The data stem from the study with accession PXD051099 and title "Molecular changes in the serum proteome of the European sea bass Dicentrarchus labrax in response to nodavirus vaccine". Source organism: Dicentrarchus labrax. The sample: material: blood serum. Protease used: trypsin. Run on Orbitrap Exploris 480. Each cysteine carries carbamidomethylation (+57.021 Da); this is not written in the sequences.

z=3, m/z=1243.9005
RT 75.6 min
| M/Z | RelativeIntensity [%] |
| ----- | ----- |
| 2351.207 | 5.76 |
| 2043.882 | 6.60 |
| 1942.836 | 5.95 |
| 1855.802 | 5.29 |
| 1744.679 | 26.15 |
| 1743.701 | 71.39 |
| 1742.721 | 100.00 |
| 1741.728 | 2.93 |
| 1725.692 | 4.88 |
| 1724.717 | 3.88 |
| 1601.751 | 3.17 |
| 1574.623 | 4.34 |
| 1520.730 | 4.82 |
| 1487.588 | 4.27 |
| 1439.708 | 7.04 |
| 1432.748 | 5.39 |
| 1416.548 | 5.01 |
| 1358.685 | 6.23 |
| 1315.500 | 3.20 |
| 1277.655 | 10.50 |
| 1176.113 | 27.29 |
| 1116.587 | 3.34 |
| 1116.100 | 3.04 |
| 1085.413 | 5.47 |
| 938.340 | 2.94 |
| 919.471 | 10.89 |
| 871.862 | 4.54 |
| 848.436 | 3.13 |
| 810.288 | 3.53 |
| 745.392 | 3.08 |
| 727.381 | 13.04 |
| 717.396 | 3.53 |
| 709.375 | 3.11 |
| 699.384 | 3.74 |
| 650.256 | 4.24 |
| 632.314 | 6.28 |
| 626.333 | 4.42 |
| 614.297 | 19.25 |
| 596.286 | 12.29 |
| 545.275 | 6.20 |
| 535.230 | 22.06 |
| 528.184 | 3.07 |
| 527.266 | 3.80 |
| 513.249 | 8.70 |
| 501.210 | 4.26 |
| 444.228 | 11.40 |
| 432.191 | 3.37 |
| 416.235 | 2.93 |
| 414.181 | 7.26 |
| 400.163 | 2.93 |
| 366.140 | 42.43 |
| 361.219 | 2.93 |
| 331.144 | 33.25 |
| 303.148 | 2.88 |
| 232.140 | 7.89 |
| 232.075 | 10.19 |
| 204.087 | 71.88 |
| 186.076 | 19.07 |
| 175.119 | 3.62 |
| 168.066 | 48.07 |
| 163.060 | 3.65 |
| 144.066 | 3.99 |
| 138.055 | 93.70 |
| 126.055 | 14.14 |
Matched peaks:
| m/z | ion |
|---|---|
| 175.12 | y_1 +R |
| 361.22 | y_3 +SV |
| 717.40 | b_6 |
| 848.44 | b_7 +M |
| 919.47 | b_8 +A |
| 699.38 | b_6-H2O |
| 138.06 | HexNAc fragment |
| 144.07 | HexNAc fragment |
| 168.07 | HexNAc-2H2O |
| 186.08 | HexNAc-H2O |
| 204.09 | HexNAc |
| 366.14 | HexHexNAc |
| 1176.11 | Y1 2+ |
| 1277.66 | Y2 2+ |
| 1358.69 | Y3 2+ |
| 1439.71 | Y4 2+ |
| 1520.73 | Y5 2+ |
| 2351.21 | Y1 |
| 432.19 | int MNVS |
| 444.23 | int VMNV |
Rank 1: KTLSWTMAPSALGVMN(HexNAc3Hex6)VSVR
Posterior probability: 90%
Lower-ranked matches: none close
Modifications: an N-glycan of composition HexNAc3Hex6 on N16
Theoretical neutral mass: 3728.6782 Da
Error: +0.4 ppm
Share of listed intensity explained: 45%
Cleavages seen: 5 of 19
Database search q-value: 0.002
Observed mass: 3728.680 Da